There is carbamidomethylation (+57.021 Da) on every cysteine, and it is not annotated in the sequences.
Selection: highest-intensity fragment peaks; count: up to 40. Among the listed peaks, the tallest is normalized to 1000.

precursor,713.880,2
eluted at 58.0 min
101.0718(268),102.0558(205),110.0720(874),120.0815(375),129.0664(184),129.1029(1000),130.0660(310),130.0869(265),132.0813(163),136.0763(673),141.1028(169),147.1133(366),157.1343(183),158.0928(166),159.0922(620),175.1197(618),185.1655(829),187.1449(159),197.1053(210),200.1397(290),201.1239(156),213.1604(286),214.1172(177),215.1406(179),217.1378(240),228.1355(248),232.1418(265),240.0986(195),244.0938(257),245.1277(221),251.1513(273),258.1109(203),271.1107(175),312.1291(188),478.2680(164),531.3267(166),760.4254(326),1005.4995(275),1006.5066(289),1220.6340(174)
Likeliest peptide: GRDYYQILGVSR
How sure: 0.60
Measured neutral mass: 1425.745 Da
Explained peaks:
101.0718(268) = Imm-Q,102.0558(205) = ?,110.0720(874) = ?,120.0815(375) = ?,129.0664(184) = ?,129.1029(1000) = ?,130.0660(310) = ?,130.0869(265) = ?,132.0813(163) = ?,136.0763(673) = Imm-Y,141.1028(169) = ?,147.1133(366) = ?,157.1343(183) = ?,158.0928(166) = y(1)-NH3,159.0922(620) = ?,175.1197(618) = y(1),185.1655(829) = ?,187.1449(159) = ?,197.1053(210) = b(2)-NH3,200.1397(290) = ?,201.1239(156) = ?,213.1604(286) = ?,214.1172(177) = ?,215.1406(179) = ?,217.1378(240) = ?,228.1355(248) = ?,232.1418(265) = ?,240.0986(195) = ?,244.0938(257) = ?,245.1277(221) = y(2)-NH3,251.1513(273) = ?,258.1109(203) = ?,271.1107(175) = ?,312.1291(188) = b(3)-NH3,478.2680(164) = ?,531.3267(166) = y(5),760.4254(326) = ?,1005.4995(275) = ?,1006.5066(289) = ?,1220.6340(174) = ?

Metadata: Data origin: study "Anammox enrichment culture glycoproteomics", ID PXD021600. Organisms in this study: Candidatus Kuenenia stuttgartensis and Candidatus Brocadia sapporoensis. Enzyme: trypsin. How were the spectra acquired? On Q Exactive, using HCD.